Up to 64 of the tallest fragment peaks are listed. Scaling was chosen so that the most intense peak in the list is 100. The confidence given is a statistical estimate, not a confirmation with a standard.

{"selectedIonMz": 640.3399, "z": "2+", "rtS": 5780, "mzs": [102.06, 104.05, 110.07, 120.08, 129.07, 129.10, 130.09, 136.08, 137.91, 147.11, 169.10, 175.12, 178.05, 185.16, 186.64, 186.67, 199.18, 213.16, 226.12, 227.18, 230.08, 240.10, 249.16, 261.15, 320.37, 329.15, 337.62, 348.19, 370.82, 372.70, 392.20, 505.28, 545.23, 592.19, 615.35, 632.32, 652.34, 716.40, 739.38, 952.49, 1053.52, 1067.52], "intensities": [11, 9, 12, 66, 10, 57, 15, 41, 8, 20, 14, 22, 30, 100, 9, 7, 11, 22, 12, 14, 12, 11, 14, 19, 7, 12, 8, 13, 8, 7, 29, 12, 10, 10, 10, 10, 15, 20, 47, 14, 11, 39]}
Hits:
#1 VLDNVSFIMNK, 99%
Mods: none
Cleavages seen: 8 of 10
Taxon: Bacillus atrophaeus
Order not fixed by the main ion series: V1-L2, N4-V5
Marked peaks:
immonium M: 104.05
immonium F: 120.08
y1-H2O: 129.10
y1-NH3: 130.09
y1: 147.11
a2: 185.16
b2: 213.16
internal DN: 230.08
y2: 261.15
internal DNV: 329.15
internal SFI: 348.19
y3: 392.20
y4: 505.28
y5: 652.34
y6: 739.38
y8: 952.49
y9: 1067.52

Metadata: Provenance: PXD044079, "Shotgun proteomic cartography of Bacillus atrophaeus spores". The sample was obtained from Bacillus atrophaeus ATCC 9372. Experimental condition: strain: ATCC 9372; material: spores; extract: SDS-PAGE single band, trypsin digest. Digestion protease: trypsin. Measurements were performed with Q Exactive HF as the instrument.